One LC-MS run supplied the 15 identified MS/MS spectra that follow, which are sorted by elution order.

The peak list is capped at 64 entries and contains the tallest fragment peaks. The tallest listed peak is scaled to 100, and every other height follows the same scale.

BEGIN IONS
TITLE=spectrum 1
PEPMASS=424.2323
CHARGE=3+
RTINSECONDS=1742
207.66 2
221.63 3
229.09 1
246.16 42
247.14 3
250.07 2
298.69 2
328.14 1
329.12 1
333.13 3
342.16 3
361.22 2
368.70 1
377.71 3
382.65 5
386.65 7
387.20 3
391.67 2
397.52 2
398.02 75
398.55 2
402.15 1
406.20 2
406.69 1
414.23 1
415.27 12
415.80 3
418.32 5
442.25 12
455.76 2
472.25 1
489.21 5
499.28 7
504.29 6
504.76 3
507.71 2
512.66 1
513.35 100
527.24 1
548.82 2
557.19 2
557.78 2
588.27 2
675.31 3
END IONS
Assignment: (+304.21)-HGPSVQDAR
Assignment confidence: confident, 99%
Fragment ions: 221.63 is b1^2, 246.16 is y2, 342.16 is b4^2, 386.65 is y7^2, 391.67 is b5^2, 415.27 is y8^2, 442.25 is b1, 455.76 is b6^2, 489.21 is y4, 499.28 is b2, 504.29 is b7-18^2, 513.35 is b7^2, 588.27 is y5, 675.31 is y6

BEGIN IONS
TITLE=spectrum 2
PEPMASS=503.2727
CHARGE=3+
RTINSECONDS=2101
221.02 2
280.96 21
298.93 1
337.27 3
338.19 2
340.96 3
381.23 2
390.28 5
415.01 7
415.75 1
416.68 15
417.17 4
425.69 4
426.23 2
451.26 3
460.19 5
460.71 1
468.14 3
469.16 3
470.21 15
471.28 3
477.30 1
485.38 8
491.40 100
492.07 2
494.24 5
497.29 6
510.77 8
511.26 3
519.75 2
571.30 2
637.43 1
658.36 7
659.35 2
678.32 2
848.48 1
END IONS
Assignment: (+304.21)-SGASATASTPTPR
Assignment confidence: probable, 90%
Fragment ions: 381.23 is b6-18^2, 390.28 is b6^2, 416.68 is b7-18^2, 425.69 is b7^2, 451.26 is y9^2, 460.19 is b8-18^2, 469.16 is b8^2, 470.21 is y4, 471.28 is y4+i, 510.77 is b9-18^2, 571.30 is y5, 658.36 is y6, 659.35 is y6+i

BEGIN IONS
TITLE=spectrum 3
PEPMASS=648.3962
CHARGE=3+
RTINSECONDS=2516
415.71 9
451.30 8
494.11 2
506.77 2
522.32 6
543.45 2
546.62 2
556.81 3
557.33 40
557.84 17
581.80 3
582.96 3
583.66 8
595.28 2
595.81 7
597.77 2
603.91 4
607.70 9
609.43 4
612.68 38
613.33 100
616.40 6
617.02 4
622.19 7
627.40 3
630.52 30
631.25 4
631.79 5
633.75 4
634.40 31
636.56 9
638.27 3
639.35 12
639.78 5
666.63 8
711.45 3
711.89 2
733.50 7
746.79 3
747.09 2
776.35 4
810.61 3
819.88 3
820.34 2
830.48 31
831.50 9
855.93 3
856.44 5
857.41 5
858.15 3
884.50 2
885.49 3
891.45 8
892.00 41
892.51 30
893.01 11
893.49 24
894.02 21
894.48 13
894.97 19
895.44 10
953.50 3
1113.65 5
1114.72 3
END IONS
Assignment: (+304.21)-SSTTK(+304.21)PPNAK(+304.21)
Assignment confidence: probable, 90%
Fragment ions: 415.71 is y5^2, 522.32 is y2, 557.33 is b5^2, 636.56 is y3, 711.45 is b8^2, 733.50 is y4, 747.09 is b9^2, 830.48 is y5, 831.50 is y5+i, 1113.65 is b5, 1114.72 is b5+i

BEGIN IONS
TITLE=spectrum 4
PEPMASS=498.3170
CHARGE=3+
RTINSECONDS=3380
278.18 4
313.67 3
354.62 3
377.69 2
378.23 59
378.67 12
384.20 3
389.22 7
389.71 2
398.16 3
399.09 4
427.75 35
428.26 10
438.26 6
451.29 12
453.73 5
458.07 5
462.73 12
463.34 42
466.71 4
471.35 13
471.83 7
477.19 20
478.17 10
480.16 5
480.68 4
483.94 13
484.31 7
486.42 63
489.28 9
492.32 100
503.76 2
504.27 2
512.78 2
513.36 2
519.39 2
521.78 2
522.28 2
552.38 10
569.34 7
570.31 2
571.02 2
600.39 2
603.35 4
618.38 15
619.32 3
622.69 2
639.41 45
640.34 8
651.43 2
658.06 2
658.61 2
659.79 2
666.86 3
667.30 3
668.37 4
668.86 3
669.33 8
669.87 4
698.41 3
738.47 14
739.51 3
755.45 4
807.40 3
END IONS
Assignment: (+304.21)-LTVHVSTK(+304.21)
Assignment confidence: confident, 99%
Fragment ions: 378.23 is b4^2, 427.75 is b5^2, 438.26 is y5^2, 451.29 is y1, 471.35 is b6^2, 492.32 is precursor-18^3, 552.38 is y2, 618.38 is b3, 619.32 is b3+i, 639.41 is y3, 640.34 is y3+i, 738.47 is y4, 739.51 is y4+i, 755.45 is b4

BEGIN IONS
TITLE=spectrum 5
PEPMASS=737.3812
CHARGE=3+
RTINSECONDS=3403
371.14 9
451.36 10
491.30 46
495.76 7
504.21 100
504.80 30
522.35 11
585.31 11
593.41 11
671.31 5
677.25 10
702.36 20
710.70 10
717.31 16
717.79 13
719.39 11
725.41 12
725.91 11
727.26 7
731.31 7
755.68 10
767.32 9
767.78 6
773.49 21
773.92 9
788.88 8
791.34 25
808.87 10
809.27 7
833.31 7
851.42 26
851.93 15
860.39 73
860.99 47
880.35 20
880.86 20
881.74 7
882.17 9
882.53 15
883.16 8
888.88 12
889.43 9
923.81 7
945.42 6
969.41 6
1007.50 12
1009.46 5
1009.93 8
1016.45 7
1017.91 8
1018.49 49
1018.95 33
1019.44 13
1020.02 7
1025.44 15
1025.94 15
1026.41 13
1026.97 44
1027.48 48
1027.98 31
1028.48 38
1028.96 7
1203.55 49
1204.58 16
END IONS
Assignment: (+304.21)-ADWPQVSDHERPLAER
Assignment confidence: confident, 99%
Fragment ions: 491.30 is b2, 504.21 is y8^2, 585.31 is y5, 593.41 is b8-18^2, 677.25 is b3, 767.32 is y13^2, 860.39 is y14^2, 1007.50 is y8, 1009.46 is b15-18^2, 1018.49 is b15^2, 1203.55 is b8, 1204.58 is b8+i

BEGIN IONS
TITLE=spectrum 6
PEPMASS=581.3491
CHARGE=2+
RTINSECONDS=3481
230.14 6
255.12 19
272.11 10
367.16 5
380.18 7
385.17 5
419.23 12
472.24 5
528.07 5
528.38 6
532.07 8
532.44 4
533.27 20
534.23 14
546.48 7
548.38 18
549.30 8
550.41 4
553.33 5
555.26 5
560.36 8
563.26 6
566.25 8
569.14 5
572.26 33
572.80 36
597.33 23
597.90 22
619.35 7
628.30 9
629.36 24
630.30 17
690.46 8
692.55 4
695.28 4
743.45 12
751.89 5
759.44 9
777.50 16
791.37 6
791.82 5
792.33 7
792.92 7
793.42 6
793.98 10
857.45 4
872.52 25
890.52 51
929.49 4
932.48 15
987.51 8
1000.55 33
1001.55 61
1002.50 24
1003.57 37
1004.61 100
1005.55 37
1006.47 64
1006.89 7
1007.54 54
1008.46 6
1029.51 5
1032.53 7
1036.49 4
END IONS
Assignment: (+304.21)-NLSASLPR
Assignment confidence: confident, 99%
Fragment ions: 255.12 is y2-17, 272.11 is y2, 367.16 is y3-18, 385.17 is y3, 419.23 is b1, 472.24 is y4, 532.44 is b2, 572.80 is precursor-18^2, 619.35 is b3, 690.46 is b4, 743.45 is y7, 759.44 is b5-18, 777.50 is b5, 872.52 is b6-18, 890.52 is b6, 987.51 is b7

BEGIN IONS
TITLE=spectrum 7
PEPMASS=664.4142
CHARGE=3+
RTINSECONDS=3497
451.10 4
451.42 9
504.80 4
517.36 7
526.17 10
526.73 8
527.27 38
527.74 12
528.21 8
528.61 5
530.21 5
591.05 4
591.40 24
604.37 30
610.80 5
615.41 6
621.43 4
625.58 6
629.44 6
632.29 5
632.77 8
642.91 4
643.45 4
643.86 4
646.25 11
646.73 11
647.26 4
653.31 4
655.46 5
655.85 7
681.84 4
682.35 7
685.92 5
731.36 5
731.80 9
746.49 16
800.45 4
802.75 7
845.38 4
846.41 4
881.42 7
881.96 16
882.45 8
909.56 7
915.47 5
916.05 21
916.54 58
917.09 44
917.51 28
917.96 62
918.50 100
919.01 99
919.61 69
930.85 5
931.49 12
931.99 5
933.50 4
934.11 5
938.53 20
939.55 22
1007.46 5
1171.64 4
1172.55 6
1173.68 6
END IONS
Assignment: (+304.21)-SASAK(+304.21)PLVVVQGAR
Assignment confidence: probable, 90%
Fragment ions: 527.27 is b5^2, 530.21 is y5, 621.43 is b4, 629.44 is y6, 685.92 is y10^2, 731.80 is b9^2, 800.45 is y13^2, 938.53 is y9

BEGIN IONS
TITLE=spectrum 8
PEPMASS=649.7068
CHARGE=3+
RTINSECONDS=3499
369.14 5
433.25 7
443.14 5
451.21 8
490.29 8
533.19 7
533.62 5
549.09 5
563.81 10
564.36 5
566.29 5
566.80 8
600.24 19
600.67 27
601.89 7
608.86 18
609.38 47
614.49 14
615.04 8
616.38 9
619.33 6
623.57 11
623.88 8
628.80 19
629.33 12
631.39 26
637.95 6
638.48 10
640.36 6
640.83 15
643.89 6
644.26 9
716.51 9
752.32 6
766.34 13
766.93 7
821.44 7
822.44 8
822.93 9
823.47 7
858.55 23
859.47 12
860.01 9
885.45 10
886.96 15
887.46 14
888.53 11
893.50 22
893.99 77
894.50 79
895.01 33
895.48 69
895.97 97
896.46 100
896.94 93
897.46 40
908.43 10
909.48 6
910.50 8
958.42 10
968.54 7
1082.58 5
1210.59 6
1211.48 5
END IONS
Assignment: (+304.21)-K(+304.21)QNFYNQLAGR
Assignment confidence: probable, 90%
Fragment ions: 433.25 is b2^2, 490.29 is b3^2, 563.81 is b4^2, 643.89 is precursor-18^3, 766.34 is b7^2, 821.44 is y7, 822.93 is b8^2, 858.55 is b9^2, 886.96 is b10^2, 968.54 is y8, 1082.58 is y9, 1210.59 is y10, 1211.48 is y10+i

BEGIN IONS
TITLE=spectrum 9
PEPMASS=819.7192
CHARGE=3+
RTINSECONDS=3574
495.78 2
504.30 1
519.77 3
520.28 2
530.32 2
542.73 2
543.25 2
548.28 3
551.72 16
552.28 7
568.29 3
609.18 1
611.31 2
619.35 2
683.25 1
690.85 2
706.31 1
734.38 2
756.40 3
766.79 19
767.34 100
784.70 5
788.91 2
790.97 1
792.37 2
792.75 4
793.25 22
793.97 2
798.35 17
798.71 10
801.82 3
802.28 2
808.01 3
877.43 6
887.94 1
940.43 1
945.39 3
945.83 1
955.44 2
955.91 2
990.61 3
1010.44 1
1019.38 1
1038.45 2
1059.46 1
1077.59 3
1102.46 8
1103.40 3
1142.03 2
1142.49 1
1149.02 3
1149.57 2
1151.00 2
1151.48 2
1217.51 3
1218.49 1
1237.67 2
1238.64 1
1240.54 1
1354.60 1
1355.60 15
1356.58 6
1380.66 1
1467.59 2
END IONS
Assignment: (+304.21)-QDGTGNISYDPANHDFM(+15.99)VR
Assignment confidence: confident, 99%
Fragment ions: 548.28 is b2, 551.72 is y9^2, 568.29 is y4, 877.43 is b6, 945.39 is b15^2, 955.44 is y17^2, 990.61 is b7, 1077.59 is b8, 1102.46 is y9, 1103.40 is y9+i, 1217.51 is y10, 1218.49 is y10+i, 1355.60 is b10, 1356.58 is b10+i, 1467.59 is y12

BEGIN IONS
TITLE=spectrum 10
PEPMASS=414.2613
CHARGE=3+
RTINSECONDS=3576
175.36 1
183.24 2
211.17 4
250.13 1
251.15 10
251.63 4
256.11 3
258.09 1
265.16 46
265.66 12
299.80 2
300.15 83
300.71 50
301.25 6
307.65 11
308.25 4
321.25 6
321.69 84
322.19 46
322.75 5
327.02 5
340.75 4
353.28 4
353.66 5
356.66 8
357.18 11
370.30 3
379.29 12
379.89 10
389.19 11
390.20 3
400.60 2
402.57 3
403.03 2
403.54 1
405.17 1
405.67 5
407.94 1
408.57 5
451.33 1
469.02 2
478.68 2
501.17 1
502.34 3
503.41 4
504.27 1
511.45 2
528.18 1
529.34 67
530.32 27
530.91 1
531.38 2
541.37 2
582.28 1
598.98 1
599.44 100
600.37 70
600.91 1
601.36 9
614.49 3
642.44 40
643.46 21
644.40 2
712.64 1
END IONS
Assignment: (+304.21)-SHLPITIR
Assignment confidence: confident, 98%
Fragment ions: 251.63 is y4^2, 265.16 is b2^2, 300.15 is y5^2, 321.69 is b3^2, 357.18 is y6^2, 370.30 is b4^2, 389.19 is y3, 390.20 is y3+i, 502.34 is y4, 529.34 is b2, 530.32 is b2+i, 599.44 is y5, 614.49 is a3, 642.44 is b3, 643.46 is b3+i

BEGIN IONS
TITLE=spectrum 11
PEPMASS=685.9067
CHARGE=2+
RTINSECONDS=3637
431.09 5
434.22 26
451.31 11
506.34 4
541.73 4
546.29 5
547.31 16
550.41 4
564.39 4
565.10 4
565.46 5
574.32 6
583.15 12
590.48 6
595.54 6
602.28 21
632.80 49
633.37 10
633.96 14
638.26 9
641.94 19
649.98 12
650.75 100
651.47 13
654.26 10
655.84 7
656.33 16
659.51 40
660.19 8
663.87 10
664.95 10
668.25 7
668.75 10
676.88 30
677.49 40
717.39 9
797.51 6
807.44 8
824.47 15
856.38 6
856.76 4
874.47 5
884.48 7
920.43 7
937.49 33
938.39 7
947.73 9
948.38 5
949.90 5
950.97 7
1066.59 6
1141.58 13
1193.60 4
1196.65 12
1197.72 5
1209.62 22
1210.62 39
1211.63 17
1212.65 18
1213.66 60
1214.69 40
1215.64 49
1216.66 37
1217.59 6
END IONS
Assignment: (+304.21)-EIHLTLANR
Assignment confidence: probable, 95%
Fragment ions: 434.22 is b1, 547.31 is b2, 574.32 is y5, 656.33 is a3, 676.88 is precursor-18^2, 797.51 is b4, 807.44 is y7-17, 824.47 is y7, 920.43 is y8-17, 937.49 is y8, 938.39 is y8+i, 1196.65 is b8, 1197.72 is b8+i

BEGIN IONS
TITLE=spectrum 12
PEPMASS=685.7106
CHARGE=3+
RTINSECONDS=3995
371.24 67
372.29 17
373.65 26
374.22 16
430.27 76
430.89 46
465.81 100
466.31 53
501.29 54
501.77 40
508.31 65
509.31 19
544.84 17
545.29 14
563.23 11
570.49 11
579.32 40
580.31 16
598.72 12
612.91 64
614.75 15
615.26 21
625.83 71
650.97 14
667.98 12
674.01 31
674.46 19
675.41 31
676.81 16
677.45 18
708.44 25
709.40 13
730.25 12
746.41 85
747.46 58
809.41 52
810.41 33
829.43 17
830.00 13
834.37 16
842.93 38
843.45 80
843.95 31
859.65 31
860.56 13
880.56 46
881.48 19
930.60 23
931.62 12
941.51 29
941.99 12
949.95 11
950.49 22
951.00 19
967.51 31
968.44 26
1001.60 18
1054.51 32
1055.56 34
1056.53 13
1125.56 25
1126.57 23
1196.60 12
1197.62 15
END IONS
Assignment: (+304.21)-LAADALAASSATEAHPVR
Assignment confidence: confident, 99%
Fragment ions: 371.24 is y3, 372.29 is y3+i, 508.31 is y4, 509.31 is y4+i, 544.84 is b9^2, 563.23 is y11^2, 579.32 is y5, 580.31 is y5+i, 598.72 is y12^2, 674.46 is b12^2, 675.41 is b4, 708.44 is y6, 709.40 is y6+i, 746.41 is b5, 809.41 is y7, 810.41 is y7+i, 842.93 is b15^2, 859.65 is b6, 860.56 is b6+i, 880.56 is y8, 881.48 is y8+i, 930.60 is b7, 931.62 is b7+i, 950.49 is y9-17, 967.51 is y9, 1001.60 is b8, 1054.51 is y10, 1125.56 is y11, 1196.60 is y12

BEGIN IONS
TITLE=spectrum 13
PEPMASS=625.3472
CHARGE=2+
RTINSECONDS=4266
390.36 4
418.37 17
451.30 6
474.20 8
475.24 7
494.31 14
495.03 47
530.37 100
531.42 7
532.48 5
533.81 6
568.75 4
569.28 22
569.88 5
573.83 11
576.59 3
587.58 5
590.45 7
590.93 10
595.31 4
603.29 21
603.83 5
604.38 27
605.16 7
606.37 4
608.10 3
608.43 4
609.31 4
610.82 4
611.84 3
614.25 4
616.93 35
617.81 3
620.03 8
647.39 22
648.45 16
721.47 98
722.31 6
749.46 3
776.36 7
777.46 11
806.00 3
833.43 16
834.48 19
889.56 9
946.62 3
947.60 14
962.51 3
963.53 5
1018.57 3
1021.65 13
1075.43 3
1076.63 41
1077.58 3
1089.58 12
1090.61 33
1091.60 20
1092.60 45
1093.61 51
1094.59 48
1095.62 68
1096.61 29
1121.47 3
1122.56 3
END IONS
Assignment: (+304.21)-GVADEWLR
Assignment confidence: probable, 90%
Fragment ions: 474.20 is y3, 603.29 is y4, 647.39 is b4, 776.36 is b5, 962.51 is b6, 1075.43 is b7

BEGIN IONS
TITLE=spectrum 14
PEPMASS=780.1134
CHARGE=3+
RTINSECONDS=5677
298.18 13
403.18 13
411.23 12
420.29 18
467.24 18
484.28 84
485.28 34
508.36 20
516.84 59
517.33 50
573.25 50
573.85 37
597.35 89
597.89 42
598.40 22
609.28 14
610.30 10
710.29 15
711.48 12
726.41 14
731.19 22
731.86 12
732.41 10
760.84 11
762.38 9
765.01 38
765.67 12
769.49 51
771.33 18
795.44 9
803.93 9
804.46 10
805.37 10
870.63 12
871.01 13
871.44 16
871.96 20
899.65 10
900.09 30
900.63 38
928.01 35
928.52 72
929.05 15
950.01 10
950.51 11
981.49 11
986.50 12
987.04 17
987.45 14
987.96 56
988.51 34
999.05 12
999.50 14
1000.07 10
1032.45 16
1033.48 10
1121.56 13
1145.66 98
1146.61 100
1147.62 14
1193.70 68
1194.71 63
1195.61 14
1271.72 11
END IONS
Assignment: (+304.21)-TGDQVQVIPAELGELPVLR
Assignment confidence: probable, 90%
Fragment ions: 467.24 is y4-17 or b6^2, 484.28 is y4, 485.28 is y4+i, 597.35 is y5 or y11^2, 726.41 is y6, 769.49 is b12-18^2, 805.37 is b5, 871.44 is b14^2, 928.01 is b15^2, 1032.45 is b7, 1033.48 is b7+i, 1145.66 is b8, 1193.70 is y11, 1194.71 is y11+i

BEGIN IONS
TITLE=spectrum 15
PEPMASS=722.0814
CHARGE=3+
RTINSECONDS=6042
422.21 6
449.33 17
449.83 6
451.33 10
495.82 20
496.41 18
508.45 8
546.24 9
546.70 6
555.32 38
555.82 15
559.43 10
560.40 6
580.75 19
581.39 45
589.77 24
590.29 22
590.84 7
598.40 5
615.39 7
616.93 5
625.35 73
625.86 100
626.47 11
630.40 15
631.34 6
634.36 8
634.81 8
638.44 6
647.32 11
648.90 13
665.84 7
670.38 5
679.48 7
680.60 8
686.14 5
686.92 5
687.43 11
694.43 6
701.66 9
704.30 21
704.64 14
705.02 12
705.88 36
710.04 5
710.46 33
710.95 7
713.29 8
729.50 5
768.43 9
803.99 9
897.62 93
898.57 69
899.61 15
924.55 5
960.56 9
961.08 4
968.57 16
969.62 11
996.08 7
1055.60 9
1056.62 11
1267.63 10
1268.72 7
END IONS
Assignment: (+304.21)-GVDALTFTSAPAVASLLAR
Assignment confidence: probable, 90%
Fragment ions: 449.33 is y9^2, 555.32 is b8^2, 559.43 is y5, 589.77 is b9-18^2, 625.35 is b10-18^2, 630.40 is y6, 631.34 is y6+i, 634.81 is b10^2, 647.32 is b4, 729.50 is y7, 897.62 is y9, 898.57 is y9+i, 968.57 is y10, 969.62 is y10+i, 1055.60 is y11, 1267.63 is b10, 1268.72 is b10+i

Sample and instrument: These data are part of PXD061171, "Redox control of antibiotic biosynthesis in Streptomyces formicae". The analysed material came from Streptomyces formicae. The protease here was trypsin. MS2 spectra: CID, acquired on Orbitrap Eclipse. Expect fragment mass errors of up to 0.5 m/z.